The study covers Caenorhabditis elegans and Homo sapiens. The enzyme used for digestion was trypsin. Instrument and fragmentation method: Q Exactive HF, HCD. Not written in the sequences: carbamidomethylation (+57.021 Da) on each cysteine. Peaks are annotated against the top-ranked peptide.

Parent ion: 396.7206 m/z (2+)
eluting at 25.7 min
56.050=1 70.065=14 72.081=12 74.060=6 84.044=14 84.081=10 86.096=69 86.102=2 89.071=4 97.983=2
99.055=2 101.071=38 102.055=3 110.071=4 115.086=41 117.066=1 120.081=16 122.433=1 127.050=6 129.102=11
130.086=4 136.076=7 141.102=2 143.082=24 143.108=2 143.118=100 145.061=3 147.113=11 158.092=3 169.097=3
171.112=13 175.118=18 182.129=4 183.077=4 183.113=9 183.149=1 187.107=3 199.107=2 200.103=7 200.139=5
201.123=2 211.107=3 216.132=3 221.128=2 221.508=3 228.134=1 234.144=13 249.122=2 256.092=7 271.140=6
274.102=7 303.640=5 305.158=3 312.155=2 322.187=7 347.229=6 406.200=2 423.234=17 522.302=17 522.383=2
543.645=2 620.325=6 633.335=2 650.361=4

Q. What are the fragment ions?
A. y1 +R 175.118 | y2 +F 322.187 | y3 +T 423.234 | y4 +V 522.302 | y5 +Q 650.361 | b2 +AA 143.082 | b3 +Q 271.140 | y1-NH3 158.092 | y2-NH3 305.158 | y5-NH3 633.335 | a2 115.086 | immonium V 72.081 | immonium T 74.060 | immonium Q-NH3 84.044 | immonium Q 101.071 | immonium F 120.081

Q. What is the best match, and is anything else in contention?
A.
- AAQVTFR (confidence 99%)